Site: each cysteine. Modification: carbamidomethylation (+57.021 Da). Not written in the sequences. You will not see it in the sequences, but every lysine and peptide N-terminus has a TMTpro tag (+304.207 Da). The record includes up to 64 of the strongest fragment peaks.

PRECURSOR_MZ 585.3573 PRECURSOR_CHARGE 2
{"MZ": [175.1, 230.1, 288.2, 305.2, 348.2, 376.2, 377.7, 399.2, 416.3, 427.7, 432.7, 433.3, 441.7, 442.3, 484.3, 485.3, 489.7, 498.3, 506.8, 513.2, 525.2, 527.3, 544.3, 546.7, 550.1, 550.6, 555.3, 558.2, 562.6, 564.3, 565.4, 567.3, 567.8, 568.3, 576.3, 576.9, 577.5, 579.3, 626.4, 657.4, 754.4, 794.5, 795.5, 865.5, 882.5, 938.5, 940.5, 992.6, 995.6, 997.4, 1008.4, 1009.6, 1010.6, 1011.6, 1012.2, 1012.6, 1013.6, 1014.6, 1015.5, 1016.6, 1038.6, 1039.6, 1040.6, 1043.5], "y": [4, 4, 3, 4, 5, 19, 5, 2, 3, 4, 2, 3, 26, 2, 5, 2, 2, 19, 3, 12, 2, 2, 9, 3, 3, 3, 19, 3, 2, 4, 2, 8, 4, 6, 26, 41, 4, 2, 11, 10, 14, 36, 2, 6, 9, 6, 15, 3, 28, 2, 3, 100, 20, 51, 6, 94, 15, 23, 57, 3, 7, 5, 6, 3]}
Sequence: AHLQQLR, very high
Modified residues: only the fixed ones | Formula: C45[13C]7H89N15[15N]2O13 | Matched intensity: 31% | Observed mass: 1168.700 Da
Fragment matches: y6 at 794.5 | b6 at 995.6 | precursor-H2O²⁺ at 576.3 | b5²⁺ at 441.7 | b1 at 376.2 | b6²⁺ at 498.3 | b4 at 754.4 | b2 at 513.2 | b3 at 626.4 | y5 at 657.4 | b5 at 882.5 | y4 at 544.3 | b5-NH3 at 865.5 | a1 at 348.2 | y1 at 175.1 | y3 at 416.3 | y2 at 288.2 | y4-NH3 at 527.3 | y3-NH3 at 399.2 | y6+i at 795.5

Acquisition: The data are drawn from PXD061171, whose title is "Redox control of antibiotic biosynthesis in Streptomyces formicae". The sample analysed here came from Streptomyces formicae. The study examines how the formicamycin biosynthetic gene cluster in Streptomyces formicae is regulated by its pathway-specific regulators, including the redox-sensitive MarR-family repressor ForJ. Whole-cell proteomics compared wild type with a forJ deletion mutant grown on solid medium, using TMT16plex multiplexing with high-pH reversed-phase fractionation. Protein cleavage by trypsin. Instrument: Orbitrap Eclipse (fragmentation by CID). Fragment tolerance: 0.5 m/z.